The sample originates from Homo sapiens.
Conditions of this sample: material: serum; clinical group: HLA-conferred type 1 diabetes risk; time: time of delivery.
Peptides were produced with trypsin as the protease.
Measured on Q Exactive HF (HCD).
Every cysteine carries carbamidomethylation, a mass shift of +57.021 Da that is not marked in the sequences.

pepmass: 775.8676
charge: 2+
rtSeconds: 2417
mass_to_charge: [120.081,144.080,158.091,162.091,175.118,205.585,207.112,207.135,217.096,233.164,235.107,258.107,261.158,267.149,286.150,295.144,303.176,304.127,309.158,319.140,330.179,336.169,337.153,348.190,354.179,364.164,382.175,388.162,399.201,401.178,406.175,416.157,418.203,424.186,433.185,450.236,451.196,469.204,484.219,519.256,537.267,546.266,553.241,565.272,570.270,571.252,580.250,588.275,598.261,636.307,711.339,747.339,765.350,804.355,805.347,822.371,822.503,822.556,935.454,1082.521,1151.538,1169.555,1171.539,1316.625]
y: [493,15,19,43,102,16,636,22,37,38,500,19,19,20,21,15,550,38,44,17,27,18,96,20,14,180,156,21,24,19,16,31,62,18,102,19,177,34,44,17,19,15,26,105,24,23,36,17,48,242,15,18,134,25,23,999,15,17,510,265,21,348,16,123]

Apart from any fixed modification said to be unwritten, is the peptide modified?
The answer is no.

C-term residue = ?
Arginine, R.

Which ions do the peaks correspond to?
175.12 y1+ +R; 303.18 y3+ +GA; 418.20 y4+ +D; 565.27 y5+ +F; 636.31 y6+ +A; 765.35 y7+ +E; 822.37 y8+ +G; 935.45 y9+ +L; 1082.52 y10+ +F; 1169.56 y11+ +S; 1316.63 y12+ +F; 235.11 b2+ +SF; 382.18 b3+ +F; 469.20 b4+ +S; 158.09 y1-NH3+; 286.15 y3-NH3+; 401.18 y4-NH3+; 747.34 y7-H2O+; 804.36 y8-H2O+; 805.35 y8-NH3+; 1151.54 y11-H2O+; 217.10 b2-H2O+; 364.16 b3-H2O+; 451.20 b4-H2O+; 598.26 b5-H2O+; 207.11 a2+; 354.18 a3+; 233.16 int. FL-CO; 258.11 int. GEA; 261.16 int. FL; 267.15 int. FF-CO; 295.14 int. FF; 330.18 int. SFL-H2O; 348.19 int. SFL; 120.08 imm(F)

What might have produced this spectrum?
1. SFFSFLGEAFDGAR, 99%

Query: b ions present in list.
b2, b3 and b4.